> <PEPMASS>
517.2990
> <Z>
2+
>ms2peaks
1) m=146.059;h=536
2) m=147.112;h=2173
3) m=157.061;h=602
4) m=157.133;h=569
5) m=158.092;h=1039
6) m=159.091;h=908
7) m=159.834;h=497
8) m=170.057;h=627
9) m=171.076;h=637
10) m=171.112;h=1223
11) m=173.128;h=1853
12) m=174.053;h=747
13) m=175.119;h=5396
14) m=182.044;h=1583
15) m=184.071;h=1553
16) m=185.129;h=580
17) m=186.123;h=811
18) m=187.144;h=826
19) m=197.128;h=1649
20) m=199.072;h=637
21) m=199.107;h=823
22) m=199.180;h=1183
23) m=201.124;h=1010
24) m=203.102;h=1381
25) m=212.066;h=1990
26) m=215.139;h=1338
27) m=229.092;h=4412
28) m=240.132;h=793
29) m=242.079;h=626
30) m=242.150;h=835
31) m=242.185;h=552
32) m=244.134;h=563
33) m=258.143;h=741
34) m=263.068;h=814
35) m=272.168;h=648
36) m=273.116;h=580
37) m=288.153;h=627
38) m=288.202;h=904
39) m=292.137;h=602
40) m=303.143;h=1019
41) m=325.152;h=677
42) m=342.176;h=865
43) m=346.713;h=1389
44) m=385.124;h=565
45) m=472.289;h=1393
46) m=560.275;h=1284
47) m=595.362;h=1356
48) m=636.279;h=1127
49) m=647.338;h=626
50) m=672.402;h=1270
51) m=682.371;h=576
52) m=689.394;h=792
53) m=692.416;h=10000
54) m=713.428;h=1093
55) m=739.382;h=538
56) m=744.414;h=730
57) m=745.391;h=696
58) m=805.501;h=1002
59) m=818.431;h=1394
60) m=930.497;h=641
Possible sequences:
1. NNLPGHLLR (confidence 99%)
Monoisotopic mass: 1032.5829 Da
Error: +0.6 ppm
Explained intensity: 40%
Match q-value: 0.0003
Taxon: Homo sapiens
Measured neutral mass: 1032.583 Da
What each peak is: {"175.119": "y1", "288.202": "y2", "595.362": "y5", "692.416": "y6", "346.713": "y6^2+", "805.501": "y7", "229.092": "b2", "342.176": "b3", "158.092": "y1-NH3", "212.066": "b2-NH3", "325.152": "b3-NH3", "292.137": "int. PGH"}

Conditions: The specimen is from Homo sapiens. Conditions of this sample: material: cells; extract: streptavidin pull-down of biotinylated proteins. Proteins were digested with trypsin. Tandem mass spectra were obtained on Q Exactive HF. Fragments with a clear isotope pattern were recalculated as singly charged ions.